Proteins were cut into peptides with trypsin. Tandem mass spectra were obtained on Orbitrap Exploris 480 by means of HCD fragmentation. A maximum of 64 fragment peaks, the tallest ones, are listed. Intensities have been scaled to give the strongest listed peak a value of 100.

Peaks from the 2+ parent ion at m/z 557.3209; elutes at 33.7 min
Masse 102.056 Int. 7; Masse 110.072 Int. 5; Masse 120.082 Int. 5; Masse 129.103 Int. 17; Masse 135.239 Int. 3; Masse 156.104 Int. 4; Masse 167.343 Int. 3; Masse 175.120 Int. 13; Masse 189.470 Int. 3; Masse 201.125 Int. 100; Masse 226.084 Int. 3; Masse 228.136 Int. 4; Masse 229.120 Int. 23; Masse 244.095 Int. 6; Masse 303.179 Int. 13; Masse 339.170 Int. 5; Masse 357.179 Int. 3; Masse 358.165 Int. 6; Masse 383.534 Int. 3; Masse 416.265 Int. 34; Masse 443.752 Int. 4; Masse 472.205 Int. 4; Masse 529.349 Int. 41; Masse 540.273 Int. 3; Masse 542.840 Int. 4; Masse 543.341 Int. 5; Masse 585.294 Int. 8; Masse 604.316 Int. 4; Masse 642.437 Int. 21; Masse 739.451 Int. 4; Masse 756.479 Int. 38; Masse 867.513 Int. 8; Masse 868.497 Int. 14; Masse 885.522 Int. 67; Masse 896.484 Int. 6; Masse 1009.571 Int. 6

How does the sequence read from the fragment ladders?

The precursor ion at m/z 557.3209 carries charge 2+, so its neutral mass is 1112.627 Da.

y series read C-terminus first; origin at water plus a proton (19.018):
y1 175.120: +156.102 = R
y2 303.179: +128.059 = Q
y3 416.265: +113.086 = L/I
y4 529.349: +113.084 = L/I
y5 642.437: +113.088 = L/I
y6 756.479: +114.042 = N
y7 885.522: +129.043 = E
MH+ minus the last y ion: 228.11 = possibly D + L/I, or E + V, or M + P

b ladder, starting at 1.007 for a proton, read from the N-terminus:
b2 229.120: +228.113 = possibly D + L/I, or E + V, or M + P
b3 358.165: +129.045 = E
b4 472.205: +114.040 = N
b5 585.294: +113.089 = L/I

Partial sequence: [228.113]ENLLLQR. L is written for L/I.

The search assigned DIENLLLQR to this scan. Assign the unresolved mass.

- DI: calculated 228.111, observed 228.113
Whole peptide: calculated 1112.619 Da, measured 1112.627.

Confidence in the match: confident, 99%
Marked peaks:
- 201.125: a2
- 885.522: y7
- 529.349: y4
- 756.479: y6
- 416.265: y3
- 229.120: b2
- 642.437: y5
- 868.497: y7-NH3
- 175.120: y1
- 303.179: y2
- 867.513: y7-H2O
- 585.294: b5
- 102.056: imm(E)
- 358.165: b3
- 244.095: internal-EN
- 339.170: internal-IEN-H2O
- 228.136: internal-NL
- 739.451: y6-NH3
- 472.205: b4
- 357.179: internal-IEN
- 226.084: internal-EN-H2O